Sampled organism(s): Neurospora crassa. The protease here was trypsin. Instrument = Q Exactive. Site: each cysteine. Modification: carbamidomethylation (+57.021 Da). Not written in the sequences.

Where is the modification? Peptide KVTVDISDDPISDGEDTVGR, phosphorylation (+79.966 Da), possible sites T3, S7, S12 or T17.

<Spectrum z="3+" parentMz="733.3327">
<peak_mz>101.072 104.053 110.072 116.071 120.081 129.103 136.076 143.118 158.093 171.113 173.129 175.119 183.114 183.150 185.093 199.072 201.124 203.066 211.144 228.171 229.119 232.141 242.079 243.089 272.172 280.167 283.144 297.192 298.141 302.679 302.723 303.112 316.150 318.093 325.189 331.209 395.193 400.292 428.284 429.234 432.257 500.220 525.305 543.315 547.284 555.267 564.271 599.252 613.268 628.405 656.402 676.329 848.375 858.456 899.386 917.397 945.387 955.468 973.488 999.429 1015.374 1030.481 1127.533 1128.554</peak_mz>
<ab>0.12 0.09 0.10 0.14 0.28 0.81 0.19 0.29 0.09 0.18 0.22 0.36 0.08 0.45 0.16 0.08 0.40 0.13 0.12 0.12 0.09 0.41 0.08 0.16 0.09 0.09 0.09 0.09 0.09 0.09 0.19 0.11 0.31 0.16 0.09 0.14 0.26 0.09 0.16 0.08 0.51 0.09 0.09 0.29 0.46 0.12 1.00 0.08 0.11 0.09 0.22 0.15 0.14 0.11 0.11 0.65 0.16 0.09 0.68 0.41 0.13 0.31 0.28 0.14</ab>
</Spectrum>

The residue carrying it is S12: KVTVDISDDPIS[+79.9663]DGEDTVGR. b8+ at 858.456, b9+ at 973.488 and y9+ at 1015.374 can be explained by S12 but not by S7. When tested against y4+ at 432.257, y5+ at 547.284 and y6+ at 676.329, the placement at S12 holds and the placement at T17 does not. What is seen for b5+ at 543.315, b6+ at 656.402 and b9+ at 973.488 fits S12 and does not fit T3.

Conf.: 99%
Fragment matches:
y1+ 175.119
y2+ 232.141
y3+ 331.209
y4+ 432.257
y5+ 547.284
y6+ 676.329
y8+ 848.375
y9+ 1015.374
b2+ 228.171
b4+ 428.284
b5+ 543.315
b6+ 656.402
b8+ 858.456
b9+ 973.488
y1-NH3+ 158.093
y9-H3PO4+ 917.397
y10-H3PO4+ 1030.481
y11-H3PO4+ 1127.533
y11-H3PO4++ 564.271
b2-NH3+ 211.144
b5-H2O+ 525.305
b9-H2O+ 955.468
a4+ 400.292
a6+ 628.405
internal-VT-CO 173.129
internal-VT-H2O 183.114
internal-VT 201.124
internal-SD 203.066
internal-DI 229.119
internal-TVD-H2O 298.141
internal-TVD 316.150
internal-SDD 318.093
internal-TVDI 429.234